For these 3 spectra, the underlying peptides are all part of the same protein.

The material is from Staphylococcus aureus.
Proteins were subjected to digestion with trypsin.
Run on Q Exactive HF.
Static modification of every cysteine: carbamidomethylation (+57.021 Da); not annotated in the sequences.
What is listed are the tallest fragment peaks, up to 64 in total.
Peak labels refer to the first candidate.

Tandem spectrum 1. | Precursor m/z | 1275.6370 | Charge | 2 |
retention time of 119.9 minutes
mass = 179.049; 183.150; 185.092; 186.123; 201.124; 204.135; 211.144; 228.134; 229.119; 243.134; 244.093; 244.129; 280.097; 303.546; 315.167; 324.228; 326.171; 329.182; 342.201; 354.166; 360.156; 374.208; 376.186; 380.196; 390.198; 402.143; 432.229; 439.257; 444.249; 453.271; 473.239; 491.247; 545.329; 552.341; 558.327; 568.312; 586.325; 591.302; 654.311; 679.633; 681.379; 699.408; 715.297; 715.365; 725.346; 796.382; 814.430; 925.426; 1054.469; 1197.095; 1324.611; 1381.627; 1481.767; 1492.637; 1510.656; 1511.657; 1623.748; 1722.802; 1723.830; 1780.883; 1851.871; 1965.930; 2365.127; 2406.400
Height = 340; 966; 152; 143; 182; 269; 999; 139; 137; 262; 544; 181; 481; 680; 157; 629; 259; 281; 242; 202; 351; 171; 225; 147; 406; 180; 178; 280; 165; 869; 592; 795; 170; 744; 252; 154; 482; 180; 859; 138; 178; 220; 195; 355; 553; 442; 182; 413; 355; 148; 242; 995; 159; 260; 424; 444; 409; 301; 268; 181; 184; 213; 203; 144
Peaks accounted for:
- y(2), 204.135
- y(4), 390.198
- y(5), 491.247
- y(6), 654.311
- y(7), 725.346
- y(8), 796.382
- y(9), 925.426
- y(10), 1054.469
- y(13), 1324.611
- y(14), 1381.627
- y(15), 1510.656
- y(16), 1623.748
- y(17), 1722.802
- y(18), 1851.871
- b(3), 376.186
- b(4), 473.239
- b(5), 586.325
- b(6), 699.408
- y(2)-H2O, 186.123
- y(3)-H2O, 315.167
- b(5)-H2O, 568.312
- a(5), 558.327
- EGG internal, 244.093
- LPI internal, 324.228
- DLP internal, 326.171
- IEV internal, 342.201
- DLPI internal, 439.257
- PIIE internal, 453.271
- PIIEV internal, 552.341
- y(15) isotope, 1511.657
Best match: FDLPIIEVIEGGNVEEAAYTGEGK - 99%

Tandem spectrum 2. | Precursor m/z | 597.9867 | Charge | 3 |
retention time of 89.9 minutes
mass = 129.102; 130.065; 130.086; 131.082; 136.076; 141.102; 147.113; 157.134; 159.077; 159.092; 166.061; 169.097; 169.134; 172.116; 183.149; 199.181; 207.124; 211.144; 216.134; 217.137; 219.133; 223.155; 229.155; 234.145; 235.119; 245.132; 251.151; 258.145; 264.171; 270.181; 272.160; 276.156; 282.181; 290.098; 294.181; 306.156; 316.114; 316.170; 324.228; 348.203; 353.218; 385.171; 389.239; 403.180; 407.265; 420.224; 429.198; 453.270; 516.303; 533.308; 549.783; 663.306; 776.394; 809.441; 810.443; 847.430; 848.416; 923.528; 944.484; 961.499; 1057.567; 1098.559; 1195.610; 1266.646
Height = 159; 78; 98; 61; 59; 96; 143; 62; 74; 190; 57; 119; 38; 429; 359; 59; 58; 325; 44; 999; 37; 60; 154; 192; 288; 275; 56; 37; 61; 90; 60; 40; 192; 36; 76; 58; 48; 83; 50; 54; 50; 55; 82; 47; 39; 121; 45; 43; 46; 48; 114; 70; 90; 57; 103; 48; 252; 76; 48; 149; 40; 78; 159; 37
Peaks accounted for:
- y(1), 147.113
- y(2), 234.145
- y(3), 420.224
- y(4), 533.308
- y(7), 848.416
- y(8), 961.499
- y(9), 1098.559
- y(9)^2, 549.783
- y(10), 1195.610
- y(11), 1266.646
- b(2), 245.132
- b(3), 316.170
- y(1)-H2O, 129.102
- y(1)-NH3, 130.086
- y(2)-H2O, 216.134
- a(2), 217.137
- AP-CO internal, 141.102
- AP internal, 169.097
- PI-CO internal, 183.149
- PH-CO internal, 207.124
- PI internal, 211.144
- HI-CO internal, 223.155
- PH internal, 235.119
- HI internal, 251.151
- LAP internal, 282.181
- APH internal, 306.156
- GEE internal, 316.114
- PHI internal, 348.203
- APIA internal, 353.218
- IGEE internal, 429.198
- PHIGEE internal, 663.306
- imm(W), 159.092
Best match: MLAPIAPHIGEELWSK - 99%

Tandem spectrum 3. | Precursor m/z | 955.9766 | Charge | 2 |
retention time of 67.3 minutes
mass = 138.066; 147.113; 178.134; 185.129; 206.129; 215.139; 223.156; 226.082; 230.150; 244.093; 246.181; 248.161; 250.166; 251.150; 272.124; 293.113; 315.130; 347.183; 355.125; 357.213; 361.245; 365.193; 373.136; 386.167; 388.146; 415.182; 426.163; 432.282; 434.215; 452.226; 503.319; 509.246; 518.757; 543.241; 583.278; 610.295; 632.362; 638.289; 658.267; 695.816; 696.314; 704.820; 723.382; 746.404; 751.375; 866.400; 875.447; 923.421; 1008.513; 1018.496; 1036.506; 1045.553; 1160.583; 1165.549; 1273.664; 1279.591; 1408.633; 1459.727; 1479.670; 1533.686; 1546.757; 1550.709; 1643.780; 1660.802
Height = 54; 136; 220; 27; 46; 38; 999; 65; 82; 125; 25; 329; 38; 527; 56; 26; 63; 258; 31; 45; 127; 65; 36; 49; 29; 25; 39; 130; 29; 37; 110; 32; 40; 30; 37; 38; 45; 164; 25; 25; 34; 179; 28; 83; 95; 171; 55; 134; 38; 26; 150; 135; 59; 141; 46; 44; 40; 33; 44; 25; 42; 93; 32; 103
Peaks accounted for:
- y(1), 147.113
- y(2), 248.161
- y(3), 361.245
- y(4), 432.282
- y(5), 503.319
- y(6), 632.362
- y(7), 746.404
- y(8), 875.447
- y(10), 1045.553
- y(11), 1160.583
- y(12), 1273.664
- y(14), 1459.727
- y(15), 1546.757
- y(16), 1660.802
- b(2), 251.150
- b(3), 365.193
- b(4), 452.226
- b(5), 509.246
- b(6), 638.289
- b(7), 751.375
- b(8), 866.400
- b(9), 923.421
- b(10), 1036.506
- b(10)^2, 518.757
- b(11), 1165.549
- b(11)^2, 583.278
- b(12), 1279.591
- b(13), 1408.633
- b(13)^2, 704.820
- b(14), 1479.670
- b(15), 1550.709
- y(2)-H2O, 230.150
- y(16)-NH3, 1643.780
- b(3)-H2O, 347.183
- b(4)-H2O, 434.215
- b(10)-H2O, 1018.496
- b(13)-H2O^2, 695.816
- b(13)-NH3^2, 696.314
- b(15)-NH3, 1533.686
- a(2), 223.156
- a(6), 610.295
- a(7), 723.382
- a(10), 1008.513
- AI internal, 185.129
- IT internal, 215.139
- EN-H2O internal, 226.082
- EN internal, 244.093
- EAA internal, 272.124
- NEA internal, 315.130
- ENE-H2O internal, 355.125
- AAIT internal, 357.213
- ENE internal, 373.136
- NEAA internal, 386.167
- NSGE internal, 388.146
- GELD internal, 415.182
Best match: HINSGELDGLENEAAITK - 99%

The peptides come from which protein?
Leucine--tRNA ligase (leuS, P67512).

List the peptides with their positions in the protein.
FDLPIIEVIEGGNVEEAAYTGEGK (352-375), HINSGELDGLENEAAITK (376-393), MLAPIAPHIGEELWSK (704-719).

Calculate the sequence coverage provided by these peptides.
They account for 58 of the protein's 804 residues (7%).